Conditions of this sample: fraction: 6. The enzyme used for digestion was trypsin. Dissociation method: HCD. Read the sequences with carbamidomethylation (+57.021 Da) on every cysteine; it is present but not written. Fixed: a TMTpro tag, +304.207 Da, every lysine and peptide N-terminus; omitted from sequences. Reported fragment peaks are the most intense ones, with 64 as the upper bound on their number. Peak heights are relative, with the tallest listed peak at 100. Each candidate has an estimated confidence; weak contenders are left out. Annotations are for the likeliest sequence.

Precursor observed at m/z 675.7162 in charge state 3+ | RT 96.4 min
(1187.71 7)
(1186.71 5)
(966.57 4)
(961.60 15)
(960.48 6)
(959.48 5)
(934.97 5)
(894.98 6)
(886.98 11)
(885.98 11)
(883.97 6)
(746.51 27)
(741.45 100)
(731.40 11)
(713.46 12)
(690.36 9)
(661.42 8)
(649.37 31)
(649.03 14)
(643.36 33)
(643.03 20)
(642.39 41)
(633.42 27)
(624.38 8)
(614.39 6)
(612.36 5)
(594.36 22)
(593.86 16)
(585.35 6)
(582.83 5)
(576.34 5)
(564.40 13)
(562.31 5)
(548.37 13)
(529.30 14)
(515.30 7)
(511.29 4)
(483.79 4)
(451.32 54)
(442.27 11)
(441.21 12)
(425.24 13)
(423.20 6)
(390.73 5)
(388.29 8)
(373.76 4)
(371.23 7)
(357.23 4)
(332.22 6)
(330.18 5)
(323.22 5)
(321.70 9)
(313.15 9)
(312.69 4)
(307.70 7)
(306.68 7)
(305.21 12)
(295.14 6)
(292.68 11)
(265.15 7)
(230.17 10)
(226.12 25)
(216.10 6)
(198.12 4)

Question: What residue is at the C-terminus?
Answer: Lysine (K)

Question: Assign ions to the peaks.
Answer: 198.12: int(PQ-CO), 216.10: int(QS), 226.12: int(PQ), 265.15: b_2++, 295.14: int(PQS-H2O), 305.21: whole tag, 312.69: b_3-H2O++, 313.15: int(PQS), 321.70: b_3++, 371.23: b_4++, 373.76: y_4-H3PO4++, 441.21: int(PQSQ), 442.27: b_1, 451.32: y_1, 483.79: b_6++, 511.29: b_2-H2O, 529.30: b_2, 564.40: y_2, 593.86: y_8-H3PO4++, 594.36: y_8-H3PO4++ M+1, 614.39: a_3, 624.38: b_3-H2O, 633.42: y_3-H3PO4, 642.39: b_3, 713.46: a_4, 731.40: y_3, 741.45: b_4, 746.51: y_4-H3PO4, 961.60: y_6-H3PO4, 966.57: b_6, 1186.71: y_8-H3PO4, 1187.71: y_8-H3PO4 M+1

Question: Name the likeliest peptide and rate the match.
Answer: HSLVPQSQIS(+79.97)LK - 99%

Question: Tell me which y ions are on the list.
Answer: y1, y2 and y3.

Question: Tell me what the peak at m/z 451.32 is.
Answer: Ion y_1 is the peak at m/z 451.32: the last residue (K), charge 1+.

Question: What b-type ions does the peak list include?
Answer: b1, b2, b3, b4 and b6.